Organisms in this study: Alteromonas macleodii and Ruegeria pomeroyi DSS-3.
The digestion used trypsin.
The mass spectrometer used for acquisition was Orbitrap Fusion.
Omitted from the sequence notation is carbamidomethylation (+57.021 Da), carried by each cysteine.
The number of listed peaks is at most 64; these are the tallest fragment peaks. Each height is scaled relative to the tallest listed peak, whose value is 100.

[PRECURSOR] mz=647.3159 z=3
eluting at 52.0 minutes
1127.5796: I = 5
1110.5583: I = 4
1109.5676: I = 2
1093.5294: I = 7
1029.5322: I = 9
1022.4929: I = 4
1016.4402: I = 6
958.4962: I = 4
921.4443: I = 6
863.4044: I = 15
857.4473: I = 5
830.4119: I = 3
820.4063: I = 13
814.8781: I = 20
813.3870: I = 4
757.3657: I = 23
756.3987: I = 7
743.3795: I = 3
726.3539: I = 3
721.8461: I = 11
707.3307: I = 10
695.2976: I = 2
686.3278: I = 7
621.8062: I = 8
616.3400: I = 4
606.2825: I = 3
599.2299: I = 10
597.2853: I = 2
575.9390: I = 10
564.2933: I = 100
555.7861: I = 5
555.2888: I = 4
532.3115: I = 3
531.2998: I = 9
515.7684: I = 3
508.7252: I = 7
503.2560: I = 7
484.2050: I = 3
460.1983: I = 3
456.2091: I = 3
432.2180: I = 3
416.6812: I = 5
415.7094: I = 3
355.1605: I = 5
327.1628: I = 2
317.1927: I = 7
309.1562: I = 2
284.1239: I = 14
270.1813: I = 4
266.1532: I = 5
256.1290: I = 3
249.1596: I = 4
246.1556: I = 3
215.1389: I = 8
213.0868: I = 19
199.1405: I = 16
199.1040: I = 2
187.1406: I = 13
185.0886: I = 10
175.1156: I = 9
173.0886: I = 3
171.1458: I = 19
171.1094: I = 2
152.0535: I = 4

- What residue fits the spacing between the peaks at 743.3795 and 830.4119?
  The residue matching the gap of 87.0324 is serine (S), residue mass 87.0320.

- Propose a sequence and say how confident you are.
  ITPDAAEDPTVSPDERAR
Confidence in the match: secure, 99%
Other possibilities: none found

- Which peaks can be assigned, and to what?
  213.0868 int. PD | 215.1389 b2 | 246.1556 y2 | 266.1532 y4^2 | 284.1239 int. PDA | 355.1605 int. PDAA | 415.7094 y7^2 | 484.2050 int. PDAAE | 515.7684 y9^2 | 531.2998 y4 | 555.2888 y10-H2O^2 | 555.7861 y10-H2O^2 iso1 | 564.2933 y10^2 | 575.9390 y16^3 | 597.2853 int. PTVSPD | 599.2299 int. PDAAED | 621.8062 y11^2 | 686.3278 y12^2 | 721.8461 y13^2 | 726.3539 y6-NH3 | 743.3795 y6 | 757.3657 y14^2 | 813.3870 y7-NH3 | 814.8781 y15^2 | 830.4119 y7 | 863.4044 y16^2 | 1109.5676 y10-H2O | 1110.5583 y10-NH3 | 1127.5796 y10
Probable second peptide in the scan: VVATTGM(+15.99)IADAAR, charge 2, m/z 646.34; its peaks: 270.1813 b3 | 317.1927 y3 | 432.2180 y4 | 503.2560 y5 | 616.3400 y6 | 921.4443 y9 | 1022.4929 y10 | 1093.5294 y11